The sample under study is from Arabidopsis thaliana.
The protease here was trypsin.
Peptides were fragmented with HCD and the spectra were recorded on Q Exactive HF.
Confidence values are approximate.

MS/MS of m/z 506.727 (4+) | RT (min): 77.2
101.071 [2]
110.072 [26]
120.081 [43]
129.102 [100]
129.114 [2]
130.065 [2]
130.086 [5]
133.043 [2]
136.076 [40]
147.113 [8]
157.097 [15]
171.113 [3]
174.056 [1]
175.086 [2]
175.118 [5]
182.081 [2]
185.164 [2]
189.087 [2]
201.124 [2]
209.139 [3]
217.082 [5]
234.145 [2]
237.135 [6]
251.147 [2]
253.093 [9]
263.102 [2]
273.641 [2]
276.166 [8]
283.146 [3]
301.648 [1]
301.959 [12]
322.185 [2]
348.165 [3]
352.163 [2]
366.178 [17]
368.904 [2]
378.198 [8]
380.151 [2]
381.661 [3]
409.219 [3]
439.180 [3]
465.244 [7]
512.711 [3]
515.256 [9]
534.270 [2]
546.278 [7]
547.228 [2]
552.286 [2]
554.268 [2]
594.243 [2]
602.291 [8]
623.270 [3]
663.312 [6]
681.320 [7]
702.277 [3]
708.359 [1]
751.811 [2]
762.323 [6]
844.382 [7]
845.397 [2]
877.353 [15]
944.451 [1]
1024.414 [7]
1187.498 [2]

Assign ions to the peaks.
y1 +K (147.113), y2 +S (234.145), y4 +GS (378.198), y5 +H (515.256), y6 +S (602.291), y6^2+ (301.648), y7 +C[Carbamidomethyl] (762.323), y7^2+ (381.661), y8 +D (877.353), y8^2+ (439.180), y9 +F (1024.414), y9^2+ (512.711), y10 +Y (1187.498), y10^2+ (594.243), y12^2+ +SE (702.277), y13^2+ +V (751.811), y14^3+ +H (547.228), y16^3+ +LD (623.270), b2 +GV (157.097), b7 (708.359), y1-NH3 (130.086), a2 (129.102), int SE-CO (189.087), int HV-CO (209.139), int SE (217.082), int HV (237.135), int DH (253.093), int FD (263.102), int DHV (352.163), int LDH (366.178), int VLDH (465.244), immonium H (110.072), immonium F (120.081), immonium C(cam) (133.043), immonium Y (136.076)

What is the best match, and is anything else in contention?
1. GVLDHVSEYFDC[Carbamidomethyl]SHGSSK: 0.99

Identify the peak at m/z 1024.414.
For m/z 1024.414, the assignment is y9: the last 9 residues (FDCSHGSSK), charge 1+.

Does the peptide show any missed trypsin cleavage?
None present.

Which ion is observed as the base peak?
m/z 129.102 is identified as a2, representing the first 2 residues (GV), charge 1+, minus CO.

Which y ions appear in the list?
y1, y2, y4, y5, y6, y7, y8, y9, y10, y12, y13, y14 and y16.